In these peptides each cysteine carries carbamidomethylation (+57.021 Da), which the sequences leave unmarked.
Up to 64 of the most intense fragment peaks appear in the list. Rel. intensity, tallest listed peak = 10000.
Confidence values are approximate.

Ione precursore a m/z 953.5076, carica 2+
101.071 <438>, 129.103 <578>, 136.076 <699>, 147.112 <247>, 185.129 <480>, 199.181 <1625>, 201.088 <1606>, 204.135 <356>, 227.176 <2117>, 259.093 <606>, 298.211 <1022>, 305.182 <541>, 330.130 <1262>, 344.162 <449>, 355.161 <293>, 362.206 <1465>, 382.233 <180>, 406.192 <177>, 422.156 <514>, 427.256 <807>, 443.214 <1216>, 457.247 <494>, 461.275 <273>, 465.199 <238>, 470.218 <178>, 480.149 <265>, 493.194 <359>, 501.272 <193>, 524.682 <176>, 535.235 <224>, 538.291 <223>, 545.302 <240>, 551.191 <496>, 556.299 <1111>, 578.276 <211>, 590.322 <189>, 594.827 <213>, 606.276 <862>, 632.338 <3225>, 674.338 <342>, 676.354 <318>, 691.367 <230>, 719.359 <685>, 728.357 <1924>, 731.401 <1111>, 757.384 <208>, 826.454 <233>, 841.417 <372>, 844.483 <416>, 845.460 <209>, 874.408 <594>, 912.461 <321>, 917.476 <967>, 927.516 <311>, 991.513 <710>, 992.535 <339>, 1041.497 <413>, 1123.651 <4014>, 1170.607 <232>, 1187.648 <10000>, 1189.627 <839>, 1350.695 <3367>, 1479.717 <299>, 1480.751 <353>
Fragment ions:
y12+	1187.648
y12-CH4SO+	1123.651
y13+	1350.695
y7+	632.338
b2+	227.176
a2+	199.181
internal AE	201.088
y4+	362.206
internal AEE	330.130
internal LAEE	443.214
b5+	556.299
y8+	731.401
b3+	298.211
b4+	427.256
y10+	991.513
Y immonium	136.076
b6+	719.359
internal EE	259.093
y1-H2O+	129.103
y3+	305.182
internal EEY	422.156
internal PVM[Oxidation]L	457.247
internal LA	185.129
internal PVM[Oxidation]	344.162
y9+	844.483
internal AEEY	493.194
y2+	204.135
y5+	461.275
y1+	147.112
y12-NH3+	1170.607
a6+	691.367
b5-H2O+	538.291
Hits:
  LLAEEYPVM[Oxidation]LVGNVGTGK	confident, 99%
Modified residues: oxidation on M9; Theoretical neutral mass: 1904.9918 Da; Matched intensity: 77%; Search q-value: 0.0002; Precursor neutral mass: 1905.001 Da; Order not shown by the fragments: P7-V8, G12-N13

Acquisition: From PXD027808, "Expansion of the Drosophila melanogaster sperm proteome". Taxonomy: Drosophila melanogaster. Conditions of this sample: strain: w1118; material: sperm from seminal vesicles; time: 7 days old; medium: cornmeal medium. Protein digestion was performed with trypsin. Instrument: Q Exactive.